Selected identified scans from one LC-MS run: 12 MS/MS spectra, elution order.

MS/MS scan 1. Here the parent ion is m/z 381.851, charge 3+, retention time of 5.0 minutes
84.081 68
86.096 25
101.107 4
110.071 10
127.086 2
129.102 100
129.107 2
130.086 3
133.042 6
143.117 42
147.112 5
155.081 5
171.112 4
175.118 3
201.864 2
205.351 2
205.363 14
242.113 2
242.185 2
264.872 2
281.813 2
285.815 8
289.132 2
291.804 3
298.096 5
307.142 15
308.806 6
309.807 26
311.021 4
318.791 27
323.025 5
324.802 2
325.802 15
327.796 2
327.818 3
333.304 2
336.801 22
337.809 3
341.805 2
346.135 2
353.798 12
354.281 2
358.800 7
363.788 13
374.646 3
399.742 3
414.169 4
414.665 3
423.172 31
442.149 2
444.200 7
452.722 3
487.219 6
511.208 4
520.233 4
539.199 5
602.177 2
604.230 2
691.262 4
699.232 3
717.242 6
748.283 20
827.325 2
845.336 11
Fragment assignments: y1 +K at 147.112 | y2 +C[Carbamidomethyl] at 307.142 | y3 +H at 444.200 | y4 +C[Carbamidomethyl] at 604.230 | y5 +S at 691.262 | y5^2 at 346.135 | y6 +G at 748.283 | y6^2 at 374.646 | y7 +P at 845.336 | y7^2 at 423.172 | y8^2 +K at 487.219 | b2 +GL at 171.112 | y1-18 at 129.102 | y1-17 at 130.086 | y2-18 at 289.132 | y7-18 at 827.325 | y7-18^2 at 414.169 | a2 at 143.117 | internal PGS at 242.113 | internal GSC[Carbamidomethyl]H at 442.149 | internal PGSC[Carbamidomethyl]H at 539.199 | internal PGSC[Carbamidomethyl]HC[Carbamidomethyl] at 699.232 | imm(K-17) at 84.081 | imm(L/I) at 86.096 | imm(K) at 101.107 | imm(H) at 110.071 | imm(C(cam)) at 133.042
Best hit: GLKPGSC[Carbamidomethyl]HC[Carbamidomethyl]K [0.99]
Intensity explained: 63%; Bond coverage: 8 of 9

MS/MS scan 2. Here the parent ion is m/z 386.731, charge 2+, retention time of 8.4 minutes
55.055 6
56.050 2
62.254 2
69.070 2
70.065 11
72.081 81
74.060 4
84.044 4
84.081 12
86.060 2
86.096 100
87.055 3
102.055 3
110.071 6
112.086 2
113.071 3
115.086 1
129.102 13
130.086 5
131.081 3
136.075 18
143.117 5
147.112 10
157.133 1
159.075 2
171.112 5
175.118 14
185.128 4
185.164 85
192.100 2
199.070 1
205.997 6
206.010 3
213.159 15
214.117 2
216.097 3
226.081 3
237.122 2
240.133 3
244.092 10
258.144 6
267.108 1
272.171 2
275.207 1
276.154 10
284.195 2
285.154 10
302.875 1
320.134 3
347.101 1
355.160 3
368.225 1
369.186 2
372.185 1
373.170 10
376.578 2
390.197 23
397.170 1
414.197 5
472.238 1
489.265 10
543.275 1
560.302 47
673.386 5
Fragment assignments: y1 +K at 147.112 | y2 +E at 276.154 | y3 +N at 390.197 | y4 +V at 489.265 | y5 +A at 560.302 | y6 +I at 673.386 | b2 +VI at 213.159 | b3 +A at 284.195 | y1-18 at 129.102 | y1-17 at 130.086 | y2-18 at 258.144 | y3-18 at 372.185 | y3-17 at 373.170 | y4-17 at 472.238 | y5-17 at 543.275 | a2 at 185.164 | internal AV-28 at 143.117 | internal IA-28 at 157.133 | internal AV at 171.112 | internal IA at 185.128 | internal VN at 214.117 | internal NE-28 at 216.097 | internal NE-18 at 226.081 | internal NE at 244.092 | internal AVN at 285.154 | internal AVNE at 414.197 | imm(V) at 72.081 | imm(E-18) at 84.044 | imm(K-17) at 84.081 | imm(L/I) at 86.096 | imm(N) at 87.055 | imm(E) at 102.055
Best hit: VIAVNEK [0.99]
Intensity explained: 81%; Bond coverage: 6 of 6

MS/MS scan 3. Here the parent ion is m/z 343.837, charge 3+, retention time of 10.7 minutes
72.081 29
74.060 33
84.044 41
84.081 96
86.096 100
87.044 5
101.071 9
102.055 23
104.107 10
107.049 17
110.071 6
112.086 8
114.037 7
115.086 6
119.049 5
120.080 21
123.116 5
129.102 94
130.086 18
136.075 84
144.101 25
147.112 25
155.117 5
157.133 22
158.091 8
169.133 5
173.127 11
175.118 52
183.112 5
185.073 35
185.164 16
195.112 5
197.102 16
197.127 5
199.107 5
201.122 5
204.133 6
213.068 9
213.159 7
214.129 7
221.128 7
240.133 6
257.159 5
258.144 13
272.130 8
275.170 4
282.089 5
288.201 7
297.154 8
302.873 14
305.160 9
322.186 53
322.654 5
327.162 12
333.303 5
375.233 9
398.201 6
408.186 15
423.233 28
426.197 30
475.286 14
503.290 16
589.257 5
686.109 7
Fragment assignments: y1 +R at 175.118 | y2 +F at 322.186 | y3 +T at 423.233 | y1-17 at 158.091 | y2-17 at 305.160 | b3-18 at 297.154 | b4-18 at 426.197 | b5-18 at 589.257 | a1 at 102.055 | imm(T) at 74.060 | imm(E-18) at 84.044 | imm(K-17) at 84.081 | imm(R-17) at 112.086 | imm(F) at 120.080 | imm(Y) at 136.075
Best hit: EGKEYTFR [0.90]
Intensity explained: 42%; Bond coverage: 3 of 7

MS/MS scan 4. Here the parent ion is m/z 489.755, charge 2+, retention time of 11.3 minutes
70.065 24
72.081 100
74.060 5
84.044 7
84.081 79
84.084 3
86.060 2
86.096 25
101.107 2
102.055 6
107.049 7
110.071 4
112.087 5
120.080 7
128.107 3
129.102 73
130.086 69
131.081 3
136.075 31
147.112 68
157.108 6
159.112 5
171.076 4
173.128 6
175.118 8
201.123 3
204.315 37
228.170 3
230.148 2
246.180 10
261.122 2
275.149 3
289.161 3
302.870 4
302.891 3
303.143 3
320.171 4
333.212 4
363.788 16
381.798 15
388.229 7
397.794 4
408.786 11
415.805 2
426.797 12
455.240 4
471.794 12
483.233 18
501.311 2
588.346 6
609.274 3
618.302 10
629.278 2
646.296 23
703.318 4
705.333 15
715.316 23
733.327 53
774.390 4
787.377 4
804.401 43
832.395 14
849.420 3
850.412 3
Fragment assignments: y1 +K at 147.112 | y2 +V at 246.180 | y3 +S at 333.212 | b2 +RY at 320.171 | b3 +Y at 483.233 | b4 +Y at 646.296 | b5 +S at 733.327 | b6 +V at 832.395 | y1-18 at 129.102 | y1-17 at 130.086 | y2-18 at 228.170 | b2-17 at 303.143 | b5-18 at 715.316 | a3 at 455.240 | a4 at 618.302 | a5 at 705.333 | a6 at 804.401 | imm(V) at 72.081 | imm(K-17) at 84.081 | imm(K) at 101.107 | imm(R-17) at 112.087 | imm(Y) at 136.075
Best hit: RYYYSVK [0.99]
Intensity explained: 69%; Bond coverage: 5 of 6

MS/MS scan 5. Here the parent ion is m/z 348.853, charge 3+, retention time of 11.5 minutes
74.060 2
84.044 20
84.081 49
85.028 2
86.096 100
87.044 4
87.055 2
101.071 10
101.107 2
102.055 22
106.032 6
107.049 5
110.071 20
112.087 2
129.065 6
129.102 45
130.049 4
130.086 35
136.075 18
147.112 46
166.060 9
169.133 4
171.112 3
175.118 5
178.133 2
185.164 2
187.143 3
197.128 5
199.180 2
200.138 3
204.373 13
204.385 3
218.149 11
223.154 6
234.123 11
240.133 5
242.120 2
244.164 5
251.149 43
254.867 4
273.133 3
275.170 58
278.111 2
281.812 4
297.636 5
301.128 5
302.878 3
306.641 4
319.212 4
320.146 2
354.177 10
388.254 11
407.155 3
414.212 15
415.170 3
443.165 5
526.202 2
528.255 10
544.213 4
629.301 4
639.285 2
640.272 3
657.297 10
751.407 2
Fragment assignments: y1 +K at 147.112 | y1^2 at 74.060 | y2 +A at 218.149 | y3 +G at 275.170 | y4 +L at 388.254 | b2 +LH at 251.149 | b3 +Y at 414.212 | b4 +N at 528.255 | b5 +E at 657.297 | y1-18 at 129.102 | y1-17 at 130.086 | y2-18 at 200.138 | b5-18 at 639.285 | b5-17 at 640.272 | b5-18^2 at 320.146 | a2 at 223.154 | a5 at 629.301 | internal GA-28 at 101.071 | internal GA at 129.065 | internal LG at 171.112 | internal HY-28 at 273.133 | internal YN at 278.111 | internal HY at 301.128 | internal YNE at 407.155 | internal HYN at 415.170 | internal HYNE at 544.213 | imm(E-18) at 84.044 | imm(K-17) at 84.081 | imm(L/I) at 86.096 | imm(N) at 87.055 | imm(K) at 101.107 | imm(E) at 102.055 | imm(H) at 110.071 | imm(Y) at 136.075
Best hit: LHYNELGAK [0.99]
Intensity explained: 81%; Bond coverage: 7 of 8

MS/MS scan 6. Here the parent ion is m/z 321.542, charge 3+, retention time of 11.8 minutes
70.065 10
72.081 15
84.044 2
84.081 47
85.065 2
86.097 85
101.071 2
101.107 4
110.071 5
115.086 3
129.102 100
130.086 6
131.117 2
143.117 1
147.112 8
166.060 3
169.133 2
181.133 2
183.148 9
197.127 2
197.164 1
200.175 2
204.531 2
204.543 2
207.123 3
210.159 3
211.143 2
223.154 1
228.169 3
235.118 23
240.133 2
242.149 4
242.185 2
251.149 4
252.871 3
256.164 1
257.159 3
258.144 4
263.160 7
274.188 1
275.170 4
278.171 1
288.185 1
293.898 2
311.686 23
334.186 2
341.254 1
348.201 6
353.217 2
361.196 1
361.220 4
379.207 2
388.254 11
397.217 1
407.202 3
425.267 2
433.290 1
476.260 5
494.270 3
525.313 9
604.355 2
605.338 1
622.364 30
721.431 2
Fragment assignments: y1 +K at 147.112 | y2 +Q at 275.170 | y3 +L at 388.254 | y4 +H at 525.313 | y4^2 at 263.160 | y5 +P at 622.364 | y5^2 at 311.686 | y6 +V at 721.431 | y6^2 at 361.220 | y7^2 +K at 425.267 | b2 +LK at 242.185 | b3 +V at 341.254 | b5^2 +PH at 288.185 | y1-18 at 129.102 | y1-17 at 130.086 | y2-18 at 257.159 | y2-17 at 258.144 | y5-17 at 605.338 | b4-17^2 at 211.143 | internal VP-28 at 169.133 | internal VP at 197.127 | internal KV-28 at 200.175 | internal PH-28 at 207.123 | internal HL-28 at 223.154 | internal KV at 228.169 | internal PH at 235.118 | internal LQ at 242.149 | internal HL at 251.149 | internal VPH at 334.186 | internal PHL at 348.201 | internal HLQ at 379.207 | internal PHLQ at 476.260 | imm(P) at 70.065 | imm(V) at 72.081 | imm(Q-17) at 84.044 | imm(K-17) at 84.081 | imm(L/I) at 86.097 | imm(Q) at 101.071 | imm(K) at 101.107 | imm(H) at 110.071
Best hit: LKVPHLQK [0.99]
Intensity explained: 89%; Bond coverage: 7 of 7

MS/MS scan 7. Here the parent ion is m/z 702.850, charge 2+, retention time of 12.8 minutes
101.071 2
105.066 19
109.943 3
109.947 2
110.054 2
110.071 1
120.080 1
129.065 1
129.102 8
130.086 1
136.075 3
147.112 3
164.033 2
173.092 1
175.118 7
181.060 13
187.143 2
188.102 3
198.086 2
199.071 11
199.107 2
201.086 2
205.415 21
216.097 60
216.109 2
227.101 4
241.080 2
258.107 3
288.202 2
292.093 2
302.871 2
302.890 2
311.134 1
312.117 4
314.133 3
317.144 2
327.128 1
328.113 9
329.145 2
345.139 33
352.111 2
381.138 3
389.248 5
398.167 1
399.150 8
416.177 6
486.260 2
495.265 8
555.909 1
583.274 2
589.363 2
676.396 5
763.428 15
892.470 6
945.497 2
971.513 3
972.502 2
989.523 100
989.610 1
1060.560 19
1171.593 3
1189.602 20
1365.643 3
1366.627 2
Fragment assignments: y1 +R at 175.118 | y2 +L at 288.202 | y3 +T at 389.248 | y5 +TV at 589.363 | y6 +S at 676.396 | y7 +S at 763.428 | y8 +E at 892.470 | y9 +P at 989.523 | y9^2 at 495.265 | y10 +A at 1060.560 | y11 +E at 1189.602 | b2 +SQ at 216.097 | b3 +E at 345.139 | b4 +A at 416.177 | y9-18 at 971.513 | y9-17 at 972.502 | y9-18^2 at 486.260 | y11-18 at 1171.593 | b2-18 at 198.086 | b2-17 at 199.071 | b3-18 at 327.128 | b3-17 at 328.113 | b4-18 at 398.167 | b4-17 at 399.150 | a2 at 188.102 | a3 at 317.144 | internal EA-28 at 173.092 | internal PE-28 at 199.107 | internal EA at 201.086 | internal PE at 227.101 | internal QE at 258.107 | internal QEA-18 at 311.134 | internal PES at 314.133 | internal QEA at 329.145 | imm(Q) at 101.071
Best hit: SQEAPESSTVTLR [0.99]
Intensity explained: 76%; Bond coverage: 10 of 12

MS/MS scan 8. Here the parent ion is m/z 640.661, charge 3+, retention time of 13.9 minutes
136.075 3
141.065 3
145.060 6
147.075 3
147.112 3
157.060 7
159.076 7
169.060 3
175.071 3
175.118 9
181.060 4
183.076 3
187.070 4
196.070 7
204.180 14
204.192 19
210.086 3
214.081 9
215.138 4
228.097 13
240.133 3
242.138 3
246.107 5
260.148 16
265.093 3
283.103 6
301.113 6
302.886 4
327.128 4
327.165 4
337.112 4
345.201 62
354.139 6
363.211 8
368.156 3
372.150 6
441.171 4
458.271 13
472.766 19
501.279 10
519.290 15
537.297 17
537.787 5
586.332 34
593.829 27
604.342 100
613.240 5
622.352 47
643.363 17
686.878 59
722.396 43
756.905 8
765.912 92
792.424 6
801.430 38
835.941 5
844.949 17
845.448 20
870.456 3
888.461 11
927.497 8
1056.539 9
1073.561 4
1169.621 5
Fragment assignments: y1 +R at 175.118 | y4 +PVS at 458.271 | y9^2 at 472.766 | y10 +E at 1073.561 | y11^2 +I at 593.829 | y12^2 +V at 643.363 | y13^2 +S at 686.878 | y14^2 +A at 722.396 | y15^2 +S at 765.912 | y16^2 +A at 801.430 | y17^2 +S at 844.949 | y18^2 +S at 888.461 | b2 +GS at 145.060 | y9-17 at 927.497 | y10-17 at 1056.539 | y11-17 at 1169.621 | y15-18^2 at 756.905 | y16-18^2 at 792.424 | y17-18^2 at 835.941 | b3-18 at 214.081 | b4-18 at 301.113 | b5-18 at 372.150 | internal SA-18 at 141.065 | internal SS-28 at 147.075 | internal SS-18 at 157.060 | internal SA at 159.076 | internal EG-18 at 169.060 | internal SS at 175.071 | internal EG at 187.070 | internal SSA-18 at 228.097 | internal SSA at 246.107 | y17^2+i at 845.448
Best hit: GSSSASASVIEGSSVRPVSR [0.99]
Intensity explained: 53%; Bond coverage: 12 of 19

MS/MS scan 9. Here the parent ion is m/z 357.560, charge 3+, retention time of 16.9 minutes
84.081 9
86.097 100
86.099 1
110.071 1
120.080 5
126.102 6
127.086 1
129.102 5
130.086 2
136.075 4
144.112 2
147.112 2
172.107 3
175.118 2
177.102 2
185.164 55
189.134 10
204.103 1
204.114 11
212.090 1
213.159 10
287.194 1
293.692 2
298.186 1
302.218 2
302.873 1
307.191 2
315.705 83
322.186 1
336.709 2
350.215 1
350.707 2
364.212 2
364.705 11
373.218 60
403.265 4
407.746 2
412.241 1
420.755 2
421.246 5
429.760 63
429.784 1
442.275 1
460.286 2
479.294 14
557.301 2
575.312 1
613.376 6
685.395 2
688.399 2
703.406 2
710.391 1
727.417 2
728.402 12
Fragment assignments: y1 +K at 147.112 | y5^2 at 315.705 | y6^2 +D at 373.218 | y7^2 +L at 429.760 | y8^2 +V at 479.294 | b2 +IV at 213.159 | y1-18 at 129.102 | y1-17 at 130.086 | y5-17 at 613.376 | y5-17^2 at 307.191 | y6-18 at 727.417 | y6-17 at 728.402 | y6-18^2 at 364.212 | y6-17^2 at 364.705 | y7-18^2 at 420.755 | y7-17^2 at 421.246 | a2 at 185.164 | imm(K-17) at 84.081 | imm(L/I) at 86.097
Best hit: IVLDKRAQK [0.99]
Intensity explained: 84%; Bond coverage: 5 of 8

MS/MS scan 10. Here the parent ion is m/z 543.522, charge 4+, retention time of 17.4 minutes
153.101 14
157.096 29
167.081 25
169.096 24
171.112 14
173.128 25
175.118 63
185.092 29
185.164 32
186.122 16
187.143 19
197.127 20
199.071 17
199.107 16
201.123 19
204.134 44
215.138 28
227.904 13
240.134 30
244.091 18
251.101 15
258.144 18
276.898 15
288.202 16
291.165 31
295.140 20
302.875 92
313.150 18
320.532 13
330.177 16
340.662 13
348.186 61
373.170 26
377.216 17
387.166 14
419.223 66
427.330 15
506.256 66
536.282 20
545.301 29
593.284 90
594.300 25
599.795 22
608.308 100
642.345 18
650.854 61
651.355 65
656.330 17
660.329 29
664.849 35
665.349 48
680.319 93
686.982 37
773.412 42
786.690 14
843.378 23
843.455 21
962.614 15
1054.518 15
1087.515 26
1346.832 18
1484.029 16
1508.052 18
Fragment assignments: y2 +GK at 204.134 | y3 +S at 291.165 | y4 +G at 348.186 | y5 +A at 419.223 | y6 +S at 506.256 | y7 +S at 593.284 | y8 +S at 680.319 | y8^2 at 340.662 | y9 +Y at 843.378 | b2 +KE at 258.144 | b3 +D at 373.170 | b11^2 at 608.308 | b12^2 +L at 664.849 | y2-18 at 186.122 | y4-18 at 330.177 | b2-18 at 240.134 | b11-17^2 at 599.795 | b12-17^2 at 656.330 | internal PSQ-18 at 295.140 | internal PSQ at 313.150 | b12^2+i at 665.349
Best hit: KEDLFGRPSQGLYSSSAGSGK [0.99]
Intensity explained: 44%; Bond coverage: 11 of 20

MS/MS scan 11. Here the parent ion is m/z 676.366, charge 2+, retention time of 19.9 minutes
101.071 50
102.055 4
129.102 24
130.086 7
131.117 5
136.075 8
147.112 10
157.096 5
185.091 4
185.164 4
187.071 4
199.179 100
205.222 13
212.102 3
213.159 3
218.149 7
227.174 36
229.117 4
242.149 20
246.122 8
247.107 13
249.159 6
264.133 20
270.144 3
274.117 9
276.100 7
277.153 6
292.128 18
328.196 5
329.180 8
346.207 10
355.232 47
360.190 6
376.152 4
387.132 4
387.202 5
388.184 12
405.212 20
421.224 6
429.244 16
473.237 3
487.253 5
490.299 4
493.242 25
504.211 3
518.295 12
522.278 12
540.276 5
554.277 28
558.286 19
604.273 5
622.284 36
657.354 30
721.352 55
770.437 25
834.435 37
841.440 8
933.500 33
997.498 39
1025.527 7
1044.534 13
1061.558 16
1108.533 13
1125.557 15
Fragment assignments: y1 +K at 147.112 | y2 +A at 218.149 | y3 +Q at 346.207 | y4 +M[Oxidation] at 493.242 | y5 +E at 622.284 | y6 +V at 721.352 | y7 +I at 834.435 | y8 +Y at 997.498 | y9 +Q at 1125.557 | b2 +II at 227.174 | b3 +Q at 355.232 | b4 +Y at 518.295 | y1-18 at 129.102 | y1-17 at 130.086 | y3-18 at 328.196 | y3-17 at 329.180 | y4-64 at 429.244 | y5-64 at 558.286 | y5-18 at 604.273 | y6-64 at 657.354 | y7-64 at 770.437 | y8-64 at 933.500 | y9-64 at 1061.558 | y9-17 at 1108.533 | y9-18^2 at 554.277 | a2 at 199.179 | a4 at 490.299 | internal IV-28 at 185.164 | internal IV at 213.159 | internal VE at 229.117 | internal IQ at 242.149 | internal YI-28 at 249.159 | internal QY-28 at 264.133 | internal M[Oxidation]Q at 276.100 | internal YI at 277.153 | internal QY at 292.128 | internal VEM[Oxidation] at 376.152 | internal IQY at 405.212 | internal VEM[Oxidation]Q at 504.211 | imm(Q) at 101.071 | imm(E) at 102.055 | imm(Y) at 136.075
Best hit: IIQYIVEM[Oxidation]QAK [0.99]
Intensity explained: 85%; Bond coverage: 9 of 10

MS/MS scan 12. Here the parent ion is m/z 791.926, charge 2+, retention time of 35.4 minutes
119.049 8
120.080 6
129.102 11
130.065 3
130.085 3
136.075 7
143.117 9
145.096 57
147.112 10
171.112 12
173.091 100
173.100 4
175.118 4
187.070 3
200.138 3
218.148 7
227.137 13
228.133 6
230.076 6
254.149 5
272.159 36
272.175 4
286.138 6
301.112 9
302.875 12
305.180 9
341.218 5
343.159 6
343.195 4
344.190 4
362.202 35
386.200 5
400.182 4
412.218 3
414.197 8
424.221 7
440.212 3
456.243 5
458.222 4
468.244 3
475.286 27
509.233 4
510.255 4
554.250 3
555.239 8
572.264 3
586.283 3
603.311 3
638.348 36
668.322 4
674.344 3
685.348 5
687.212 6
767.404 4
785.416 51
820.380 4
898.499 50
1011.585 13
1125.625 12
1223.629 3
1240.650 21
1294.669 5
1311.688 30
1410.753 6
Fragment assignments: y1 +K at 147.112 | y2 +A at 218.148 | y3 +S at 305.180 | y4 +G at 362.202 | y5 +L at 475.286 | y6 +Y at 638.348 | y7 +F at 785.416 | y8 +L at 898.499 | y9 +L at 1011.585 | y10 +N at 1125.625 | y11 +D at 1240.650 | y12 +A at 1311.688 | y13 +V at 1410.753 | b2 +TA at 173.091 | b3 +V at 272.159 | b4 +A at 343.195 | b5 +D at 458.222 | b6 +N at 572.264 | b7 +L at 685.348 | y1-18 at 129.102 | y1-17 at 130.085 | y2-18 at 200.138 | y4-18 at 344.190 | y7-18 at 767.404 | y11-17 at 1223.629 | y12-17 at 1294.669 | b3-18 at 254.149 | b5-18 at 440.212 | b6-18 at 554.250 | b6-17 at 555.239 | b7-17 at 668.322 | a2 at 145.096 | internal AV-28 at 143.117 | internal AV at 171.112 | internal AD at 187.070 | internal NL at 228.133 | internal DN at 230.076 | internal VAD at 286.138 | internal ADN at 301.112 | internal NLL at 341.218 | internal DNL at 343.159 | internal VADN at 400.182 | internal ADNL at 414.197 | internal LFY at 424.221 | internal DNLL at 456.243 | imm(F) at 120.080 | imm(Y) at 136.075
Best hit: TAVADNLLFYLGSAK [0.99]
Intensity explained: 89%; Bond coverage: 13 of 14

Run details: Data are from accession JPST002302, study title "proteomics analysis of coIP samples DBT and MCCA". The origin of the sample is Mus musculus. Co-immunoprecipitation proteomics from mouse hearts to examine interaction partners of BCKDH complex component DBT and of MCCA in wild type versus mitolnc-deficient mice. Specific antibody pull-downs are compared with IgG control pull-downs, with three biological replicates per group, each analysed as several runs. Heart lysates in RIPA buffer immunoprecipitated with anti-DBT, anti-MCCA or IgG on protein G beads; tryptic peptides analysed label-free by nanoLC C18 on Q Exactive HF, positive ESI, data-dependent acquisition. Cleaved with trypsin. MS2 fragmentation method: HCD.